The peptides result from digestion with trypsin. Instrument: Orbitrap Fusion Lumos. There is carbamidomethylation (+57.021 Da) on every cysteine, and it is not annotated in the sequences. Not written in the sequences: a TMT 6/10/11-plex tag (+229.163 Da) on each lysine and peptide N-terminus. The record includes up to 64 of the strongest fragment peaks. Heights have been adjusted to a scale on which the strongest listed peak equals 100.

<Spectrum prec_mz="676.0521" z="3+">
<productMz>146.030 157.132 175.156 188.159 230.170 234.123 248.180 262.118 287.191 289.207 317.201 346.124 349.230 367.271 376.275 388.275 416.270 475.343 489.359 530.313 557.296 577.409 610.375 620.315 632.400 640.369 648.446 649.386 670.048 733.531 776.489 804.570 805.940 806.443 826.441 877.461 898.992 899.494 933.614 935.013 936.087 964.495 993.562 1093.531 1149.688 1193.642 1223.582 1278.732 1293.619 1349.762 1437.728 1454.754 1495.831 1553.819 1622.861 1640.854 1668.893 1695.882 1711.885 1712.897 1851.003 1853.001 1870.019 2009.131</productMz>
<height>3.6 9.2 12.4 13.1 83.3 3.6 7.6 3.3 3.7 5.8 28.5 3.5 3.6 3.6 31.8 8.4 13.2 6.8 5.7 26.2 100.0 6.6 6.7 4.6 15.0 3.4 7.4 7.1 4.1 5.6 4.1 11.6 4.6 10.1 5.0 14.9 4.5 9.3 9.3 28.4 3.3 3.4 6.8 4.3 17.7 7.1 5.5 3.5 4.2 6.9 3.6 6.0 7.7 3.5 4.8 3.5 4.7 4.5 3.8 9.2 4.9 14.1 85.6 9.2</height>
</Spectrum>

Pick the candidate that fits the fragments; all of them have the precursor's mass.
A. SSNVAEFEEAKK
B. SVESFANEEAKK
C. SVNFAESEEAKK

Candidate C. Counting the matched b and y ions gives 9 for A, 11 for B and 16 for C.

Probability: 99%
Matched peaks:
  230.170 whole tag
  289.207 a1
  317.201 b1
  346.124 internal ESE
  367.271 y2^2+
  376.275 y1
  388.275 a2
  416.270 b2
  530.313 b3
  670.048 precursor-H2O^3+
  733.531 y2
  804.570 y3
  805.940 y10^2+
  877.461 b6
  933.614 y4
  964.495 b7
  1093.531 b8
  1149.688 y6
  1278.732 y7
  1293.619 b10
  1349.762 y8